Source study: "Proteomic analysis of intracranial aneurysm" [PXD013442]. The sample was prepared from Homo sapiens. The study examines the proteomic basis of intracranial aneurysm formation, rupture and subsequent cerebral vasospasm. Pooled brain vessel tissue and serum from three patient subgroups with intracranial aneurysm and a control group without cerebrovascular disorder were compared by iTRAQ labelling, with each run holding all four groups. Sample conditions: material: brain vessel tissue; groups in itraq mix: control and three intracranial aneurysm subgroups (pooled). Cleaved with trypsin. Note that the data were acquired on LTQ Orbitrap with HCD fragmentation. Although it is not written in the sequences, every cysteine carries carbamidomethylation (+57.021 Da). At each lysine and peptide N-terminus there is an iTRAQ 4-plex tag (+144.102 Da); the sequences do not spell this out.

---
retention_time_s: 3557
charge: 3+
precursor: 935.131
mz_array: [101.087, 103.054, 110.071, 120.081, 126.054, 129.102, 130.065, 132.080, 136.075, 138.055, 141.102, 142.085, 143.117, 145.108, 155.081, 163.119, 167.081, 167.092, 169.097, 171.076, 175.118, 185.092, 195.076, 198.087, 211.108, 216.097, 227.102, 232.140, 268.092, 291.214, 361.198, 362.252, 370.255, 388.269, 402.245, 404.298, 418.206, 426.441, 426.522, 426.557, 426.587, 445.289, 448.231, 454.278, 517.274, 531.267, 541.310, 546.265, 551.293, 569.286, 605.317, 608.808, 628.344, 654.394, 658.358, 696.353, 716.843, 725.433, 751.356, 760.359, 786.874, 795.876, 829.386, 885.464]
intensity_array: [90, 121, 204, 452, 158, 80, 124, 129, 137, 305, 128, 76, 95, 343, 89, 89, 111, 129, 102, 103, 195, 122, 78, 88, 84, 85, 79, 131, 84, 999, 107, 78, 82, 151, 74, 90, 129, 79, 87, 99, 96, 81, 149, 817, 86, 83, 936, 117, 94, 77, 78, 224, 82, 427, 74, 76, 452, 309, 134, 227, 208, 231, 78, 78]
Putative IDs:
1) SFSTFDKDTDSAITNCALSYK | very strong, 99%
Mods: only the fixed ones
Monoisotopic mass: 2802.3747 Da
Matched intensity: 61%
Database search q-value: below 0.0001
Neutral mass: 2802.371 Da
Stretches of unproven order: F2-D6, T9-D10, I13-N15
Interpreted peaks: 120.081 = imm F, 136.075 = imm Y, 145.108 = whole tag, 198.087 = internal TN-H2O, 216.097 = internal TN, 232.140 = b1, 291.214 = y1, 361.198 = b2-H2O, 448.231 = b3-H2O, 454.278 = y2, 541.310 = y3, 551.293 = b7^2, 608.808 = b8^2, 654.394 = y4, 696.353 = b5-H2O, 716.843 = b10^2, 725.433 = y5, 751.356 = b11-H2O^2, 760.359 = b11^2, 786.874 = b12-H2O^2, 795.876 = b12^2, 829.386 = b6, 885.464 = y6